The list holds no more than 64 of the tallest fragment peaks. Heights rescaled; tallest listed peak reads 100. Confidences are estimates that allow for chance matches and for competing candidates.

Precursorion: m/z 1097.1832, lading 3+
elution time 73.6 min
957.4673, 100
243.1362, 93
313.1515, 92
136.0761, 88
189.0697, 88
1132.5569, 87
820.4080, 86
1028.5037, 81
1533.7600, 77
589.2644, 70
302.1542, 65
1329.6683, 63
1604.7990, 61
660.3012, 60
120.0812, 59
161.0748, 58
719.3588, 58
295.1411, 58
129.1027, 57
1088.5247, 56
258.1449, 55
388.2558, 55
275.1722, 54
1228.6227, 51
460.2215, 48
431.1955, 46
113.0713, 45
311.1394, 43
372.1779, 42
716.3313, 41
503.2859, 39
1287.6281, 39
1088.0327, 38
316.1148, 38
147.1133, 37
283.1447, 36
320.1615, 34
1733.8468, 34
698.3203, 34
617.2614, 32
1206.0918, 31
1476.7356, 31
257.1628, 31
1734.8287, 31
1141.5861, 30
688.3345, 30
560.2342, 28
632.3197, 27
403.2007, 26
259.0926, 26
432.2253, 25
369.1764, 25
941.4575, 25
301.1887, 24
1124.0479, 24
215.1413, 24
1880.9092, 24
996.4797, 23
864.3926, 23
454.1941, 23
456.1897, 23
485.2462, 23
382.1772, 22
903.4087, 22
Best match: GMLEEGVYFAPSQFEAGFTSLAHTSEDIQK
How sure: very high, 99%
Could also be: none
Modified residues: none
Chemical formula: C147H217N35O49S
Calculated mass: 3288.5285 Da
Mass error: -0.2 ppm
Matched intensity: 86%
Bonds covered: 23 of 29
Neutral mass: 3288.528 Da
Stretches of unproven order: G1-M2, E5-G6, A10-Q13, S25-E26
Identified fragments: imm. F at 120.0812, y1-H2O at 129.1027, imm. Y at 136.0761, y1 at 147.1133, a2 at 161.0748, b2 at 189.0697, int LE-CO at 215.1413, int LE at 243.1362, y2-H2O at 257.1628, y2-NH3 at 258.1449, int EE at 259.0926, y2 at 275.1722, int YF-CO at 283.1447, int PSQ-H2O at 295.1411, b3 at 302.1542, int YF at 311.1394, int PSQ at 313.1515, int EEG at 316.1148, int GVY at 320.1615, int LEE at 372.1779, int YFA at 382.1772, y3 at 388.2558, a4 at 403.2007, b4 at 431.1955, int PSQF at 460.2215, y4 at 503.2859, a6 at 589.2644, b6 at 617.2614, int PSQFEA at 660.3012, a7 at 688.3345, b7-H2O at 698.3203, b7 at 716.3313, y6 at 719.3588, y7 at 820.4080, y8 at 957.4673, y18-NH3++ at 996.4797, y9 at 1028.5037, y20-H2O++ at 1088.0327, y20-NH3++ at 1088.5247, y21++ at 1132.5569, y10 at 1141.5861, y22++ at 1206.0918, y11 at 1228.6227, y12 at 1329.6683, y13 at 1476.7356, y14 at 1533.7600, y15 at 1604.7990, y16 at 1733.8468, y17 at 1880.9092

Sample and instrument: The peptides come from proteins digested with trypsin. Fragmentation technique: HCD.